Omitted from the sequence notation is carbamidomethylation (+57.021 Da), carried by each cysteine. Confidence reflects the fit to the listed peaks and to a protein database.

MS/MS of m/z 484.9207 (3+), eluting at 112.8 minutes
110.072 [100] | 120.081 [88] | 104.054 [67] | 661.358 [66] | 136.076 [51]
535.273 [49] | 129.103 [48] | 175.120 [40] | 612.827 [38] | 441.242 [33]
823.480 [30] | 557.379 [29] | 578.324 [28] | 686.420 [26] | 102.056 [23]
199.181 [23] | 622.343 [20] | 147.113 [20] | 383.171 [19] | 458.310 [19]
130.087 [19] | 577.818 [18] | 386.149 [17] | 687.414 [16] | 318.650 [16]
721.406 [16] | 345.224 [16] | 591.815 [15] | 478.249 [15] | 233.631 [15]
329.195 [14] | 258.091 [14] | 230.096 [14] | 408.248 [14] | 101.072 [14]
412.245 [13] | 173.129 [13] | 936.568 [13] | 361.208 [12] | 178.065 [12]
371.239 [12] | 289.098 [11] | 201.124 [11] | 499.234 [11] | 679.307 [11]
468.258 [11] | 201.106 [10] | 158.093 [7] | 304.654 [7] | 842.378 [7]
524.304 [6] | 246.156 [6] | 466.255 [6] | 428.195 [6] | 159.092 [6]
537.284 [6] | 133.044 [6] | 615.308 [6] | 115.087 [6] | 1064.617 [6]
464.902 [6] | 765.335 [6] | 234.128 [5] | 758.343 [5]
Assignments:
110.072,imm H
104.054,imm M
661.358,y(11)²⁺
175.120,y(1)
612.827,y(10)²⁺
441.242,y(11)³⁺
823.480,y(7)
557.379,y(5)
686.420,y(6)
458.310,y(4)
386.149,int(PCQ)
345.224,y(3)
101.072,imm Q
412.245,y(7)²⁺
936.568,y(8)
499.234,int(PCQL)
201.106,a(2)
158.093,y(1)-NH3
524.304,y(9)-NH3²⁺
246.156,y(2)
133.044,imm C(cam)
1064.617,y(9)
765.335,int(PCQLHQ(deam))
Hits:
1) MPCQLHQ(deam)VIVAR (firm)
Elemental formula: C62H105N19O17S2
Calculated mass: 1451.7377 Da
Mass error: +1.7 ppm
Matched intensity: 45%
Backbone bonds with an ion: 11 of 11
Protein: Calpain-2 catalytic subunit (CAPN2, P17655)
Species: Homo sapiens
Neutral mass: 1451.740 Da
Order not shown by the fragments: none

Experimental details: The analysed material came from Homo sapiens. Conditions of this sample: material: cells; extract: HLA class I bound peptides (immunoprecipitation); fraction: SCX fraction 3. Ions fragmented via HCD.